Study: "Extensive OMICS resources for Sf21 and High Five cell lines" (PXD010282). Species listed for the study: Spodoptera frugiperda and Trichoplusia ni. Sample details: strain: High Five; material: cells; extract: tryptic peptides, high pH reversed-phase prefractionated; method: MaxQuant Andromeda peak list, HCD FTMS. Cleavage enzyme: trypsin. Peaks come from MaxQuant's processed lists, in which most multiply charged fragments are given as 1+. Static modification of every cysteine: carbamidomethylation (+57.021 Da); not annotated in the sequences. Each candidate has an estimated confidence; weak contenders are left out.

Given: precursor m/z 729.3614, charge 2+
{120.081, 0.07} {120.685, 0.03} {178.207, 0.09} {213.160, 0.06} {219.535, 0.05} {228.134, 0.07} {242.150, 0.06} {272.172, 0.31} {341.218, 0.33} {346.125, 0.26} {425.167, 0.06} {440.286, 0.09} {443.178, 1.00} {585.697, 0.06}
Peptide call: VLQVVPDYTPPDD, probability 0.90
Elemental formula: C66H100N14O23; Monoisotopic mass: 1456.7086 Da; Error: -0.2 ppm; Cleavages seen: 5 of 12; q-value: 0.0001; Species: Trichoplusia ni; Observed mass: 1456.708 Da; Stretches of unproven order: V1-L2, V5-T9, P11-D13
Labelled peaks:
b2+: 213.160
QV internal: 228.134
LQ internal: 242.150
b3+: 341.218
y3+: 346.125
y4-H2O+: 425.167
b4+: 440.286
y4+: 443.178